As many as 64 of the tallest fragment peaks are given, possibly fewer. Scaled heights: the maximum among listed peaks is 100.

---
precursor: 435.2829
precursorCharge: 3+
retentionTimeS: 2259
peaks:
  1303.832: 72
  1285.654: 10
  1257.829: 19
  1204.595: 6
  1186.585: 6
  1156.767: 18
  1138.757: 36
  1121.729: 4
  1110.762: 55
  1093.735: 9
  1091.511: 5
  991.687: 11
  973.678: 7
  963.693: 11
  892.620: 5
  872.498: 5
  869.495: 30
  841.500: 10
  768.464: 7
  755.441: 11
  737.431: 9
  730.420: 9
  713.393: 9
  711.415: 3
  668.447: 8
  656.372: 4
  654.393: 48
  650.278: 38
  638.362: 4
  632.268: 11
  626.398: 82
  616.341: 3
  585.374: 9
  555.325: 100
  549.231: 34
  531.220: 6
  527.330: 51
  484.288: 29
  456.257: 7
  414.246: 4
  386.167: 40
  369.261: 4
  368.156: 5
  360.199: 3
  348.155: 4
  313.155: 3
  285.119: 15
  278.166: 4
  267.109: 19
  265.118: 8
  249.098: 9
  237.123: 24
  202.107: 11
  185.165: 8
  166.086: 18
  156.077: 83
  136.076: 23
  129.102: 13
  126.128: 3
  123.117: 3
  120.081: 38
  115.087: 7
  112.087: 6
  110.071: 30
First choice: RIIKPRKVFF
Conf.: very likely
Mods: none | Chemical formula: C64H106N18O11 | Monoisotopic mass: 1302.8288 Da | Mass error: -1.5 ppm | Intensity explained: 22% | Cleavages seen: 3 of 9 | Taxon: Homo sapiens | Measured neutral mass: 1302.827 Da | Order not fixed by the main ion series: R1-K7
Peak annotations:
112.087  immonium R-NH3
120.081  immonium F
166.086  y1
313.155  y2
892.620  b7
963.693  a8
973.678  b8-H2O
991.687  b8
1110.762  a9
1121.729  b9-NH3
1138.757  b9
1303.832  p
Probable co-eluting peptide: VIRDAVTYTEH (3+, m/z 435.23): y1 156.077, y2 285.119, b3 369.261, y3 386.167, b4 484.288, y4 549.231, b5 555.325, y5 650.278, b6 654.393, b7 755.441, y9 1091.511, y10 1204.595

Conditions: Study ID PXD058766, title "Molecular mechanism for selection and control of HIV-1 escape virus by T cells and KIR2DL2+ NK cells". The study covers Homo sapiens and Human immunodeficiency virus 1. Sample details: strain: CD4.221-C*12:02; material: B lymphoblastoid cells; treatment: HIV-1 NL4-3 PolV472A infection; genotype: virus Pol V472A mutant; time: 3 days post infection; extract: HLA class I peptides (W6/32 immunoprecipitation); fraction: even fraction pool. The peptides under study were measured in the absence of a protease digestion step. For these measurements the instrument was Q Exactive HF.